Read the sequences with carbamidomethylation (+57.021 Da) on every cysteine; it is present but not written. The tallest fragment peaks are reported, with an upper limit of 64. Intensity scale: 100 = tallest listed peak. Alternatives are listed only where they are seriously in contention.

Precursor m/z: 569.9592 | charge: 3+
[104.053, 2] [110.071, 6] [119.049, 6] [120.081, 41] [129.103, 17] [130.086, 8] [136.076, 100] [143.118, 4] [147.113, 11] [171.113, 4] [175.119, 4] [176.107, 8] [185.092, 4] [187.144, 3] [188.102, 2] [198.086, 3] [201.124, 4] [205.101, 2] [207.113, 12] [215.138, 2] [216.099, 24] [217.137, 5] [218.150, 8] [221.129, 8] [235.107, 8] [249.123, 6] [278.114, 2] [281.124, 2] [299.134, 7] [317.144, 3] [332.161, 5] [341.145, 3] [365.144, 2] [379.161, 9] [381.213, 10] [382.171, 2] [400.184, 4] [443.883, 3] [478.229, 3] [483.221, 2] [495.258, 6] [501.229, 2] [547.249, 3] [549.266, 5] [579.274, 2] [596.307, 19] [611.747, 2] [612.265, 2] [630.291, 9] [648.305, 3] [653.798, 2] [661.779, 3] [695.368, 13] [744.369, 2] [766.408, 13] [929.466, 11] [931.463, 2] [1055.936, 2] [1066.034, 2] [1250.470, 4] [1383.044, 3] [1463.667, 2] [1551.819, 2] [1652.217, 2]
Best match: FTTNTTIYAVTNYAK [99%]
Modified residues: none | Mass error: +2.5 ppm | Explained intensity: 79% | Backbone bonds with an ion: 9 of 14 | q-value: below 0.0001 | Order not fixed by the main ion series: F1-T2, T3-I7
Assigned peaks:
- 120.081: imm F
- 129.103: y1-H2O
- 130.086: y1-NH3
- 136.076: imm Y
- 143.118: internal AV-CO
- 147.113: y1
- 171.113: internal AV
- 187.144: internal TI-CO
- 188.102: internal TN-CO
- 198.086: internal TN-H2O
- 201.124: y2-NH3
- 207.113: internal YA-CO
- 215.138: internal TI
- 216.099: internal TN
- 218.150: y2
- 221.129: a2
- 235.107: internal YA
- 249.123: b2
- 278.114: internal NY
- 299.134: internal TTN-H2O
- 317.144: internal TTN
- 332.161: b3-H2O
- 379.161: internal TNY
- 381.213: y3
- 478.229: y4-NH3
- 495.258: y4
- 547.249: b5-H2O
- 579.274: y5-NH3
- 596.307: y5
- 648.305: b6-H2O
- 695.368: y6
- 766.408: y7
- 929.466: y8

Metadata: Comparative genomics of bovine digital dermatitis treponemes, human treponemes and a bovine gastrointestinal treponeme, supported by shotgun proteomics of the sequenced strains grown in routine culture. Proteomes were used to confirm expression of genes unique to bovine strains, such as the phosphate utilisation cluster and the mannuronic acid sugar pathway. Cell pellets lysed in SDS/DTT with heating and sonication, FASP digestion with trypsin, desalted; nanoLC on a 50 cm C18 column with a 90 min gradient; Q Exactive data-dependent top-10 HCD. Experimental condition: material: cell pellet. Protease used: trypsin. Spectra were acquired on Q Exactive.